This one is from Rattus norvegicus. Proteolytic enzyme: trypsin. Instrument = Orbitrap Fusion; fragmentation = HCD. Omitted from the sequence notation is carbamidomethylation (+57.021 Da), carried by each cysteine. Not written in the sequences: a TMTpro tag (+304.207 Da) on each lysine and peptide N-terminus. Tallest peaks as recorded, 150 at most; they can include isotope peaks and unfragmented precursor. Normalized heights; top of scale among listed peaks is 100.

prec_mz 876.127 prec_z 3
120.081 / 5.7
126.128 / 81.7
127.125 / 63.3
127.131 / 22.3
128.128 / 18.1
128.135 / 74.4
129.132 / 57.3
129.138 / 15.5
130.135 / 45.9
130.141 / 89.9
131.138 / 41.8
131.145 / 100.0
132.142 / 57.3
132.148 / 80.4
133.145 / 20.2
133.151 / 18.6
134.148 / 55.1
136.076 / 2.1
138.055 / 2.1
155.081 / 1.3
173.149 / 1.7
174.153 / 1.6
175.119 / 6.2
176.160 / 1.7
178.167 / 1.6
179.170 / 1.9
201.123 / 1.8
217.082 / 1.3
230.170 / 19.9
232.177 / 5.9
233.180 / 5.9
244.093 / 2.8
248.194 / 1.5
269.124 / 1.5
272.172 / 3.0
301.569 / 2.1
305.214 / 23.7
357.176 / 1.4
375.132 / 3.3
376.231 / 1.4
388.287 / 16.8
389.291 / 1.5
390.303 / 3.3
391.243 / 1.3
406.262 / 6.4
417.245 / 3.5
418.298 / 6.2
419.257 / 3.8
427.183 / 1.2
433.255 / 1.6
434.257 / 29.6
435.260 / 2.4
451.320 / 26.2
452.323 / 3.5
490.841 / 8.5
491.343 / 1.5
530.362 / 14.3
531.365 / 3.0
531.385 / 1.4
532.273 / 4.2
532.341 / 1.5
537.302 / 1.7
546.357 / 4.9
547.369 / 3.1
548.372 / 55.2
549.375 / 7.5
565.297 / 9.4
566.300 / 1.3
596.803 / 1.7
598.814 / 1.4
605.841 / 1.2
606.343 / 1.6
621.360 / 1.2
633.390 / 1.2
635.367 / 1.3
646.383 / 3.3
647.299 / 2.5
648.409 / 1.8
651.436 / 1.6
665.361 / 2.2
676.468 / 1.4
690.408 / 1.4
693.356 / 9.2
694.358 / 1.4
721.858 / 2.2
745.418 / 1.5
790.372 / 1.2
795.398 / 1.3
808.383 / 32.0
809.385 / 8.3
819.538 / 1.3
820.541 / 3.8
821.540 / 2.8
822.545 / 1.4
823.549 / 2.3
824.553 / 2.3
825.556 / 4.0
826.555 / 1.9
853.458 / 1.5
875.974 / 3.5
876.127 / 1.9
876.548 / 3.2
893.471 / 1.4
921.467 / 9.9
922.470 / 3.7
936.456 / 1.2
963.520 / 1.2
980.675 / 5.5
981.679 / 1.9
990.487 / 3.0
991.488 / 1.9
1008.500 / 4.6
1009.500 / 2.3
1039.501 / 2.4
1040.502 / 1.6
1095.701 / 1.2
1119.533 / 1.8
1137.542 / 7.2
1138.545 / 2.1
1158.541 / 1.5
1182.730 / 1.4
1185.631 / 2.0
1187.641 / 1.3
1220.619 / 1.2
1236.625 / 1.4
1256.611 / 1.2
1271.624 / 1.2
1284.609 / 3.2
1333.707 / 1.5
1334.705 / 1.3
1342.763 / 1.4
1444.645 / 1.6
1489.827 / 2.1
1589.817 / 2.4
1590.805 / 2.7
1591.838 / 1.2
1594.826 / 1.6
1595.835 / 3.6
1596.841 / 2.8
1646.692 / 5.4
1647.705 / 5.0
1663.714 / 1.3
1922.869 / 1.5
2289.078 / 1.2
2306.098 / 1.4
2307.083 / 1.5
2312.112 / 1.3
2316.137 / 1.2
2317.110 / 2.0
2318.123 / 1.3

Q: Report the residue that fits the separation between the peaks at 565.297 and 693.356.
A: Spacing 128.059 -> glutamine (Q), residue mass 128.059.

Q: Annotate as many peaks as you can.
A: 120.081 [imm. F], 126.128 [tag reporter], 127.125 [tag reporter], 127.131 [tag reporter], 128.128 [tag reporter], 128.135 [tag reporter], 129.132 [tag reporter], 129.138 [tag reporter], 130.135 [tag reporter], 130.141 [tag reporter], 131.138 [tag reporter], 131.145 [tag reporter], 132.142 [tag reporter], 132.148 [tag reporter], 133.145 [tag reporter], 133.151 [tag reporter], 134.148 [tag reporter], 201.123 [LS internal], 217.082 [SE internal], 244.093 [QD internal], 305.214 [whole tag], 357.176 [QDL internal], 375.132 [MQD internal], 406.262 [a1], 434.257 [b1], 435.260 [b1 M+1], 451.320 [y1], 452.323 [y1 M+1], 490.841 [y3++], 491.343 [y3++ M+1], 530.362 [y2-H2O], 531.365 [y2-H2O M+1], 537.302 [a2], 548.372 [y2], 549.375 [y2 M+1], 565.297 [b2], 566.300 [b2 M+1], 635.367 [SDK internal], 665.361 [a3], 693.356 [b3], 694.358 [b3 M+1], 745.418 [y7++], 790.372 [b4-H2O], 795.398 [CSDK internal], 808.383 [b4], 809.385 [b4 M+1], 853.458 [y9++], 876.127 [parent+++], 893.471 [a5], 921.467 [b5], 922.470 [b5 M+1], 980.675 [y3], 981.679 [y3 M+1], 990.487 [b6-H2O], 991.488 [b6-H2O M+1], 1008.500 [b6], 1009.500 [b6 M+1], 1095.701 [y4], 1119.533 [b7-H2O], 1137.542 [b7], 1138.545 [b7 M+1], 1182.730 [y5], 1256.611 [a8], 1284.609 [b8], 1342.763 [y6], 1444.645 [b9], 1489.827 [y7], 1646.692 [b11], 1647.705 [b11 M+1]

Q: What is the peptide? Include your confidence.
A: EMQDLSEFCSDKPK (99%)

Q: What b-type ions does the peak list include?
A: b1, b2, b3, b4, b5, b6, b7, b8, b9 and b11.

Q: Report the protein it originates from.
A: PAT complex subunit CCDC47 (Ccdc47, Q5U2X6), residues 275 to 288.

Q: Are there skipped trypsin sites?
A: Missed cleavages: none.

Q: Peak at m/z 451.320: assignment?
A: At m/z 451.320 the ion is y1, which denotes the last residue (K), charge 1+.